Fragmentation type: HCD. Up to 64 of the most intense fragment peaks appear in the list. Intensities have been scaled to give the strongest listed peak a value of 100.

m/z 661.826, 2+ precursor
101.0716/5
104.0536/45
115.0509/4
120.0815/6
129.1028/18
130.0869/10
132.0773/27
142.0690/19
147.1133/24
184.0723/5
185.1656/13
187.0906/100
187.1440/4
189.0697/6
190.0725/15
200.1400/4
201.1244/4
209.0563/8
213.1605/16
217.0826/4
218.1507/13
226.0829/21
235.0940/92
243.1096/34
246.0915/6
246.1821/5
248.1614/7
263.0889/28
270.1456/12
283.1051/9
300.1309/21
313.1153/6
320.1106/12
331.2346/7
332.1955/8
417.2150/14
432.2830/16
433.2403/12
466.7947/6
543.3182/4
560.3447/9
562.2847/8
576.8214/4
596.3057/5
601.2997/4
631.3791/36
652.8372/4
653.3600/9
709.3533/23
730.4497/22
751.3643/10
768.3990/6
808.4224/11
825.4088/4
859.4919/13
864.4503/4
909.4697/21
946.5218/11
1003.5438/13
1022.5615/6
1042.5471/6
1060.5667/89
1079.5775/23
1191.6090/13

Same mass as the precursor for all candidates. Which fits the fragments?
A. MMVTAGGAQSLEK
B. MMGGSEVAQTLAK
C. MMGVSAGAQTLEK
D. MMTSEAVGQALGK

Option B. Number of matched b and y ions: 5 for A, 15 for B, 7 for C and 5 for D.

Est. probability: 99%
Identified fragments:
235.0940 a2
1060.5667 y11
104.0536 imm M
631.3791 y6
263.0889 b2
147.1133 y1
730.4497 y7
129.1028 y1-H2O
432.2830 y4
218.1507 y2
1191.6090 y12
1003.5438 y10
859.4919 y8
320.1106 b3
946.5218 y9
130.0869 y1-NH3
560.3447 y5
331.2346 y3
246.0915 internal-MGG
1042.5471 y11-H2O
189.0697 internal-MG
596.3057 y12++
101.0716 imm Q
201.1244 y2-NH3
115.0509 internal-GG
200.1400 y2-H2O
543.3182 y5-NH3
217.0826 internal-SE